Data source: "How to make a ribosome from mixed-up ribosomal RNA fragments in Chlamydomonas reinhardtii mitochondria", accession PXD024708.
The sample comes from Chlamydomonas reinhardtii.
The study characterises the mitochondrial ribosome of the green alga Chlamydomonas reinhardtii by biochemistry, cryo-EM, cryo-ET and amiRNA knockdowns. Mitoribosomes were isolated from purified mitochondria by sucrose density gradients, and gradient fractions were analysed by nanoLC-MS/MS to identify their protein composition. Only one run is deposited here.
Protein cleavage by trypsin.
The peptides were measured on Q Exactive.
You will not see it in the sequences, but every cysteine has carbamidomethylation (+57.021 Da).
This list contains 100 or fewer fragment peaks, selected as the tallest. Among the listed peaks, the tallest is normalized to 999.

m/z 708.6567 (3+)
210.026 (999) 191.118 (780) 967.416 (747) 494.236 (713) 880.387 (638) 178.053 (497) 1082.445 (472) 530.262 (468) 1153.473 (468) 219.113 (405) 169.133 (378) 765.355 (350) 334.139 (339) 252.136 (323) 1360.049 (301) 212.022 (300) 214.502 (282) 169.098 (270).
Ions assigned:
169.098: int. PA
191.118: a2
219.113: b2
334.139: b3
494.236: y4
530.262: b5
765.355: y7
880.387: y8
967.416: y9
1082.445: y10
1153.473: y11
Match: AFDPVPATTAADSN(deam)GDVSTMR
Posterior probability: 90%
Could also be: none close
Modified residues: deamidation on N14; Molecular formula: C88H138N24O35S; Monoisotopic mass: 2122.9477 Da; Matched intensity: 65%; Cleavages seen: 9 of 20; From protein: Uncharacterized protein (CHLRE_03g193550v5, A8IWI1); Stretches of unproven order: A1-F2, P4-V5, P6-A10, G15-V17, S18-R21